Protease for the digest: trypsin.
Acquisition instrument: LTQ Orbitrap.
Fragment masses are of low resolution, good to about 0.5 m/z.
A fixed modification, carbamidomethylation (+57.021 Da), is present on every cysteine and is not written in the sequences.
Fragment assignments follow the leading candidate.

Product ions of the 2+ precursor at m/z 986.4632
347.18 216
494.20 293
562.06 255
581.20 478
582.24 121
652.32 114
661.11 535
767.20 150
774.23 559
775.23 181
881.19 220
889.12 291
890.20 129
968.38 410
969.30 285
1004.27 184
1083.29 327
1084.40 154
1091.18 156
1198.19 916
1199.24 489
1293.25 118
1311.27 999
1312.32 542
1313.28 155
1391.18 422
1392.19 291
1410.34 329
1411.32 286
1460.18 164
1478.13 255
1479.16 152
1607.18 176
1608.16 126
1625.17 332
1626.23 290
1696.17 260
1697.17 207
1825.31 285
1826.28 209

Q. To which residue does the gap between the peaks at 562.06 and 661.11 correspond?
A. Measured gap 99.05 versus residue mass 99.07: a match to valine (V).

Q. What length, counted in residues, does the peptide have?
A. Number of residues: 18.

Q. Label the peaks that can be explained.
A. y12 at 1311.27; y11 at 1198.19; b7 at 774.23; y12 iso1 at 1312.32; b6 at 661.11; y11 iso1 at 1199.24; y5 at 581.20; b13 at 1391.18; y9 at 968.38; y13 at 1410.34; y10 at 1083.29; y4 at 494.20; b13 iso1 at 1392.19; b8 at 889.12; y13 iso1 at 1411.32; y9 iso1 at 969.30; b5 at 562.06; y8 at 881.19; y3 at 347.18; b9 at 1004.27; b7 iso1 at 775.23; b10 at 1091.18; y10 iso1 at 1084.40; y7 at 767.20; b8 iso1 at 890.20; y5 iso1 at 582.24; y12-H2O at 1293.25; y6 at 652.32

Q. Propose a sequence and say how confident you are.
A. VYDALVLDDSNDASFAEK
How sure: 99%